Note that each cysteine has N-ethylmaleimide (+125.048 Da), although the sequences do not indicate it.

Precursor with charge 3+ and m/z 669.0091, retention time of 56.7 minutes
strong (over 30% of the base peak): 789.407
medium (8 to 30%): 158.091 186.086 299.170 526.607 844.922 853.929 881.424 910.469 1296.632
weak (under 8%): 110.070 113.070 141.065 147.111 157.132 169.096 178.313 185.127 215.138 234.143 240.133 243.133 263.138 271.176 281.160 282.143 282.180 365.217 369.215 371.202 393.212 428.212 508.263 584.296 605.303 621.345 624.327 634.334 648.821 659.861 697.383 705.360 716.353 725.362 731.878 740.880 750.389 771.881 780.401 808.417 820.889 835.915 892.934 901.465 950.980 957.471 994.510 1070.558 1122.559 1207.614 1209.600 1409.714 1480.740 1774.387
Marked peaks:
ion	m/z
y1	147.111
y2	234.143
y3	371.202
y4	508.263
y5	621.345
y6	750.389
y7	881.424
y8	994.510
y9	1122.559
y10	1209.600
y10(2+)	605.303
y11	1296.632
y11(2+)	648.821
y12	1409.714
y12(2+)	705.360
y13	1480.740
y13(2+)	740.880
y14(2+)	789.407
y15(2+)	853.929
y16(2+)	910.469
b2	186.086
b3	299.170
b4	428.212
y13-H2O(2+)	731.878
y14-H2O(2+)	780.401
y15-H2O(2+)	844.922
y16-H2O(2+)	901.465
b3-H2O	281.160
b3-NH3	282.143
a2	158.091
a3	271.176
int. AL-CO	157.132
int. PA	169.096
int. AL	185.127
int. LE-CO	215.138
int. LE	243.133
int. PAI	282.180
immonium H	110.070
Peptide: NALEPAISSQIMELHHSK
ID confidence: 99%
Modifications: none
Molecular formula: C86H141N25O28S
Cleavages seen: 16 of 17
Protein: Superoxide dismutase (AAT19DRAFT_15909, A0A2T0A5F0)
Termini: one end was not made by the enzyme
Order not shown by the fragments: N1-A2

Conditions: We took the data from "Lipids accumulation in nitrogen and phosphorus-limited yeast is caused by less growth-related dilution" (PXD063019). Species in the dataset: Yarrowia lipolytica and Rhodotorula toruloides. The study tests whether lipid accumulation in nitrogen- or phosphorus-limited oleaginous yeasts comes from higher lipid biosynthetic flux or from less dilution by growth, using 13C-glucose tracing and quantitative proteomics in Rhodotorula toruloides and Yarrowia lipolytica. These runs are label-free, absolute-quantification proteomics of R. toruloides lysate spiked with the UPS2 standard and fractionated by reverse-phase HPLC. Sample details: strain: IFO0880; material: cells; method: label-free data-dependent acquisition, Orbitrap Fusion Lumos. enzyme=trypsin. Fragmentation was carried out by HCD.